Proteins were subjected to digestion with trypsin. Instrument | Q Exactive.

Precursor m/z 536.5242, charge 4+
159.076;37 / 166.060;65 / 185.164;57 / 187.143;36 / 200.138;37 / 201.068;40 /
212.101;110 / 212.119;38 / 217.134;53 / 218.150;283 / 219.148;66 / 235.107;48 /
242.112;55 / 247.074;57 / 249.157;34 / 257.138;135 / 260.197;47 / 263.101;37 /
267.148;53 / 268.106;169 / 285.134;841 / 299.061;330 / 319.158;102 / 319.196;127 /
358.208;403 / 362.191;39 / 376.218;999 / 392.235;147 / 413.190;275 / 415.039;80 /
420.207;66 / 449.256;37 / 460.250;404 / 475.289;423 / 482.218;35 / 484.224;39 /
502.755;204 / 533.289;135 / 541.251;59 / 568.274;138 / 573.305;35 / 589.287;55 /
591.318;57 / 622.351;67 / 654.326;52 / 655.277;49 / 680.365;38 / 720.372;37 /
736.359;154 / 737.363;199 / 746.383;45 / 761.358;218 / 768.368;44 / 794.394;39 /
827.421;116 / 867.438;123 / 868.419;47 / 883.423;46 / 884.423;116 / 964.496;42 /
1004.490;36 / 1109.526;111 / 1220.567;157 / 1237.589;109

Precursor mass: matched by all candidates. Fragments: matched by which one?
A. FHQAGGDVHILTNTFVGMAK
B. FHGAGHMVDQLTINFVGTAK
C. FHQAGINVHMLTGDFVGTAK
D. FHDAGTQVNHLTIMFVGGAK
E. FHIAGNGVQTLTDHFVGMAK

Best fit: C
b and y ion matches: 7 for A, 9 for B, 18 for C, 3 for D and 3 for E.

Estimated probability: 99%
Fragment ions: internal TG (159.08); y2-H2O (200.14); y2 (218.15); internal DF-CO (235.11); a2 (257.14); internal DF (263.10); b2 (285.13); b6-NH3^2 (319.16); y3 (319.20); y4-H2O (358.21); y4 (376.22); b3 (413.19); y5 (475.29); internal NVHM (482.22); b4 (484.22); b9^2 (502.76); b5 (541.25); b10^2 (568.27); y6 (622.35); b6 (654.33); y14-H2O^2 (736.36); y7 (737.36); b14^2 (761.36); b7 (768.37); y8 (794.39); b8 (867.44); b16^2 (884.42); b9 (1004.49)